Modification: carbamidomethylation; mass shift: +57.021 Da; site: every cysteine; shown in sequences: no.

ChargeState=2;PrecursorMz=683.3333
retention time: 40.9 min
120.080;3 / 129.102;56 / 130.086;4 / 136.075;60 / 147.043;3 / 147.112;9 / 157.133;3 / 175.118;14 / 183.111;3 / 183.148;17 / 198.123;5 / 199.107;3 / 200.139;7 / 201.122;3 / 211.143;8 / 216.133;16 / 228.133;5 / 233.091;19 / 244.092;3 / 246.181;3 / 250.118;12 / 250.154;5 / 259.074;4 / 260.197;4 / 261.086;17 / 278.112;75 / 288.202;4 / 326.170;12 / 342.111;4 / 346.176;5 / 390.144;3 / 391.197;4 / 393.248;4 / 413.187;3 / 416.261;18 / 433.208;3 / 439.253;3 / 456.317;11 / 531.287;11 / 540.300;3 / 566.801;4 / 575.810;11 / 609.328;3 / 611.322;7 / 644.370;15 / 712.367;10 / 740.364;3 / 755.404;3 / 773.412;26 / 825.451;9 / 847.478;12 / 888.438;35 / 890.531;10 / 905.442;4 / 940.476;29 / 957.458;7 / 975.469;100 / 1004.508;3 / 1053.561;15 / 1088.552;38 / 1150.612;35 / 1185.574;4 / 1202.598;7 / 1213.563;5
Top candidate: YNISDEIDQLR (99%)
Modified residues: none; Elemental formula: C58H92N16O22; Mass error: -3.8 ppm; Matched intensity: 56%; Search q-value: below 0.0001; Species: Flavobacterium johnsoniae
What each peak is:
136.08 immonium Y
175.12 y1
183.11 int. IS-H2O
200.14 int. NI-CO
201.12 int. IS
228.13 int. NI
244.09 int. DQ
250.12 a2
261.09 b2-NH3
278.11 b2
288.20 y2
391.20 b3
416.26 y3
531.29 y4
644.37 y5
755.40 y6-H2O
773.41 y6
888.44 y7
957.46 y8-H2O
975.47 y8
1088.55 y9
1185.57 y10-NH3
1202.60 y10
Apparently also in the isolation window: SKPLDLTSMFVK (2+), giving y1 147.11, b2 216.13, y2 246.18, y3 393.25, y5 611.32, y6 712.37, y7 825.45, y8 940.48, y9 1053.56, y10 1150.61

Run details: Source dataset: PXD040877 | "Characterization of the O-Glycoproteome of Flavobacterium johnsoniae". organism=Flavobacterium johnsoniae UW101. Digestion of the proteins employed trypsin. Recorded on Orbitrap Fusion Lumos.